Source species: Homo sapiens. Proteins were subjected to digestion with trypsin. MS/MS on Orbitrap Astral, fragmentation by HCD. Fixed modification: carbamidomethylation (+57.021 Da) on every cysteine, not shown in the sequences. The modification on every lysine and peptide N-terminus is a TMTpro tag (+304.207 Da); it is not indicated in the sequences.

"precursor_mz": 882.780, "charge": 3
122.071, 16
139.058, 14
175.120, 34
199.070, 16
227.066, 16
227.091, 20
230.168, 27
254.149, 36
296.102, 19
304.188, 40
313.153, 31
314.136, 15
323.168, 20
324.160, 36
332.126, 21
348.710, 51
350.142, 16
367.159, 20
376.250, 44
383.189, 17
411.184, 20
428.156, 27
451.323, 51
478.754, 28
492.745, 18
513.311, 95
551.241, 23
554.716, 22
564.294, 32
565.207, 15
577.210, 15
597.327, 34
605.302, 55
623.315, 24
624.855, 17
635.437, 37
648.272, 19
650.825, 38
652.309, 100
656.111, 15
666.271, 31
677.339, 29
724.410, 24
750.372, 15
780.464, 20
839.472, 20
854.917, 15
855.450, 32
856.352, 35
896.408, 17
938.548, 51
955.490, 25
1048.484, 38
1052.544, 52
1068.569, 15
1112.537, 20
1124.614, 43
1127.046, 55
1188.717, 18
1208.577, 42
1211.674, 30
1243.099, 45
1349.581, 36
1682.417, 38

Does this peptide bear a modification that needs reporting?
No, none.

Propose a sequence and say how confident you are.
#1 AHPNMEAGPPESGESTDALK | 99%

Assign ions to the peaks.
internal-PES at 314.136, internal-MEA at 332.126, b(1) at 376.250, internal-PPES at 411.184, y(1) at 451.323, b(6)^2 at 492.745, b(2) at 513.311, y(9)-H2O^2 at 597.327, b(9)^2 at 605.302, y(3) at 635.437, b(4) at 724.410, b(5) at 855.450, y(6) at 938.548, b(8) at 1112.537, y(8) at 1124.614, y(19)-H2O^2 at 1127.046

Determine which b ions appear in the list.
b1, b2, b4, b5, b6, b8 and b9.

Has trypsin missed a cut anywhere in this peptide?
Zero missed sites.

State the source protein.
Caspase-4 (CASP4, P49662), residues 88 to 107.